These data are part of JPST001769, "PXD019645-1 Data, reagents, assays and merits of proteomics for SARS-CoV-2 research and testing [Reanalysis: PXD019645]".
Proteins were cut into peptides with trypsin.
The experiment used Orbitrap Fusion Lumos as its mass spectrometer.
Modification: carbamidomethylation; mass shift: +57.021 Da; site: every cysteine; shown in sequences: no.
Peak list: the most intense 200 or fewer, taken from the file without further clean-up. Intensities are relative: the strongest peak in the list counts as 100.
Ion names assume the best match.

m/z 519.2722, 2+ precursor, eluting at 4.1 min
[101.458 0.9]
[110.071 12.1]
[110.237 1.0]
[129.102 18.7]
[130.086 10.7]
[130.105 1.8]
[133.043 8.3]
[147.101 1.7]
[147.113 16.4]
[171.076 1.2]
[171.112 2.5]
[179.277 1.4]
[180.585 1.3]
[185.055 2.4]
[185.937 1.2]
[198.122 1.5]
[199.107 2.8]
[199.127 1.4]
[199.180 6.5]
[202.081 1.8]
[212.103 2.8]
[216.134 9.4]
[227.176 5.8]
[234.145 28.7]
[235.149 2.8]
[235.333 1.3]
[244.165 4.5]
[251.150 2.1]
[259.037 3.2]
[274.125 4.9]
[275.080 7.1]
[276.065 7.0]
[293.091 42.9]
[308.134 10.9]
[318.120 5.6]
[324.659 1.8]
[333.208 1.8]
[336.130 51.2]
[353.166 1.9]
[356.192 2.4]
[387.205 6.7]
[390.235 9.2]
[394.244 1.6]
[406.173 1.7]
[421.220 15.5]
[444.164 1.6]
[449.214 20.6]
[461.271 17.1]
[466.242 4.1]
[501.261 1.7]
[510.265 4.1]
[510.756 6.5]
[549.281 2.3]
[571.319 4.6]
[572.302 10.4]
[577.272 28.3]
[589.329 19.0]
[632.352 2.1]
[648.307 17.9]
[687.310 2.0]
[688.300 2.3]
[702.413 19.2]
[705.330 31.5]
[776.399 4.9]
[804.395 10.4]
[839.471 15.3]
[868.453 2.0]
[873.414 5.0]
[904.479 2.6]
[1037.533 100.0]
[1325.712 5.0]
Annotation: 147.113 y1+ +K, 234.145 y2+ +S, 333.208 y3+ +V, 390.235 y4+ +G, 461.271 y5+ +A, 589.329 y6+ +Q, 702.413 y7+ +L, 839.471 y8+ +H, 336.130 b3+ +[-17.0265]-QSH, 449.214 b4+ +L, 577.272 b5+ +Q, 648.307 b6+ +A, 324.659 b6++, 705.330 b7+ +G, 353.166 b7++, 804.395 b8+ +V, 129.102 y1-H2O+, 130.086 y1-NH3+, 216.134 y2-H2O+, 571.319 y6-H2O+, 572.302 y6-NH3+, 318.120 b3-H2O+, 688.300 b7-NH3+, 873.414 b9-H2O+, 171.076 a2+, 308.134 a3+, 421.220 a4+, 776.399 a8+, 510.265 precursor-H2O++, 510.756 precursor-NH3++, 1037.533 precursor+, 251.150 internal HL, 356.192 internal QAGV, 466.242 internal SHLQ, 110.071 imm. H, 130.105 y1-H2O+ M+1, 235.149 y2+ M+1
Sequence: [-17.0265]-QSHLQAGVSK
Confidence: almost certain
Mods: cyclisation to pyroglutamate on the N-terminus
Molecular formula: C44H72N14O15
Calculated mass: 1036.5302 Da
Precursor mass error: -0.3 ppm
Share of listed intensity explained: 79%
Observed mass: 1036.530 Da